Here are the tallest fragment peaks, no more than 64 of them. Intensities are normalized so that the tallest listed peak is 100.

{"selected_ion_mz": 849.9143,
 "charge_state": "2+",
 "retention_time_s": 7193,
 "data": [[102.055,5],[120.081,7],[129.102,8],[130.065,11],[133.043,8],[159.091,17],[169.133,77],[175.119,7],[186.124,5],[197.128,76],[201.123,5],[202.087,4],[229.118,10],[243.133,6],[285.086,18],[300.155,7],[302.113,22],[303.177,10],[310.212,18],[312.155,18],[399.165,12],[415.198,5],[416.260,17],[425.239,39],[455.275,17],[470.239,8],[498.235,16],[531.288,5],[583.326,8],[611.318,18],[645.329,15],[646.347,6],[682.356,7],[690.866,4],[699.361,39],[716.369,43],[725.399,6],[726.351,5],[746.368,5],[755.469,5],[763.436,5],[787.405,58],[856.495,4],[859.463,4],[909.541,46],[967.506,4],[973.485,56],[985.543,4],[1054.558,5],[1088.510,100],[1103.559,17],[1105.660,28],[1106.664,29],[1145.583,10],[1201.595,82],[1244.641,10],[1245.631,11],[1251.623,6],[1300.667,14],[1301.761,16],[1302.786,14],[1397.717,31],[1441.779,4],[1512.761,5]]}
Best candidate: WDPVIDWAANDLGAR (99%)
Mods: none
Molecular formula: C77H111N21O23
Calculated monoisotopic mass: 1697.8162 Da
Matched intensity: 71%
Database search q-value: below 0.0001
Residues the ladder does not order: W1-D2, G13-A14
Labelled peaks: {"y1": 175.119, "y3": 303.177, "y4": 416.260, "y5": 531.288, "y6": 645.329, "y7": 716.369, "y8": 787.405, "y9": 973.485, "y10": 1088.510, "y11": 1201.595, "y12": 1300.667, "y13": 1397.717, "y13²⁺": 699.361, "b2": 302.113, "b3": 399.165, "b4": 498.235, "b5": 611.318, "b6": 726.351, "a4": 470.239, "a5": 583.326, "int PV-CO": 169.133, "int PV": 197.128, "int ID-CO": 201.123, "int ID": 229.118, "int PVI": 310.212, "int DPV": 312.155, "int IDW": 415.198, "int DPVI": 425.239, "int PVIDWA": 682.356, "imm W": 159.091}
Further peaks fit a co-eluting peptide: EFGKPLAIEC[+57.0215]VPVPVPGPGEILVK/3 at m/z 849.14, with y7 755.469, b8 856.495, y9 909.541, y11 1105.660, b11 1244.641

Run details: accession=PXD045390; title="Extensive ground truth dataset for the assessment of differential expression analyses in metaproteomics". Protein digestion was performed with trypsin. Note that the data were acquired on Orbitrap Exploris 480 with HCD fragmentation.